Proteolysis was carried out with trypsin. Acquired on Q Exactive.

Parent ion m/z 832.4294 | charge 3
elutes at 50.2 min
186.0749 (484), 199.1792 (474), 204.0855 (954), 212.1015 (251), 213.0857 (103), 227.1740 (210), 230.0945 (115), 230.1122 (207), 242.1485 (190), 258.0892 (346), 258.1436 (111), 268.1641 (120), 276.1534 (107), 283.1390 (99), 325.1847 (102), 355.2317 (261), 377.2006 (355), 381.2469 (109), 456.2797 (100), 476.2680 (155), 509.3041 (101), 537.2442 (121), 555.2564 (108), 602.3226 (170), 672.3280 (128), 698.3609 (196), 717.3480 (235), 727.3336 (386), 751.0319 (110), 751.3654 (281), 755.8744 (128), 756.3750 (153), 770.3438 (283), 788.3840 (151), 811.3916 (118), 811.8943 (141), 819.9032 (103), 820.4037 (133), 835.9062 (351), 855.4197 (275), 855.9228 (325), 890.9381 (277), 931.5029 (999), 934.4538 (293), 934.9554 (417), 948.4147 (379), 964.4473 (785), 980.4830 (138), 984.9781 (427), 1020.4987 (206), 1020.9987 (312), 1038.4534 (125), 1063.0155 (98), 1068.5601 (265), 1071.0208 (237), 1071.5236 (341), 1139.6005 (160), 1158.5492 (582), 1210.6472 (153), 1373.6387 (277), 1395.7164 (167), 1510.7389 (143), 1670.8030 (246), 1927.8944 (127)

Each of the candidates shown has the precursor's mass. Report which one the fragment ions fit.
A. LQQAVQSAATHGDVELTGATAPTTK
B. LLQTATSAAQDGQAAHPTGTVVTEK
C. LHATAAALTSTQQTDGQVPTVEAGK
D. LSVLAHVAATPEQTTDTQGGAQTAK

Choice B (LLQTATSAAQDGQAAHPTGTVVTEK).

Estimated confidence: confident
Assignments:
276.1534: y2 +EK
377.2006: y3 +T
476.2680: y4 +V
931.5029: y9
1068.5601: y10 +H
1139.6005: y11 +A
1395.7164: y14 +GQA
698.3609: y14++
1510.7389: y15 +D
755.8744: y15++
819.9032: y16++ +Q
855.4197: y17++ +A
890.9381: y18++ +A
934.4538: y19++ +S
984.9781: y20++ +T
1020.4987: y21++ +A
1071.0208: y22++ +T
227.1740: b2 +LL
355.2317: b3 +Q
456.2797: b4 +T
258.1436: y2-H2O
811.3916: y16-NH3++
509.3041: b5-H2O
199.1792: a2
212.1015: internal SAA-H2O
230.1122: internal SAA
756.3750: y15++ iso1
811.8943: y16-NH3++ iso1
820.4037: y16++ iso1
855.9228: y17++ iso1
934.9554: y19++ iso1
1020.9987: y21++ iso1
1071.5236: y22++ iso1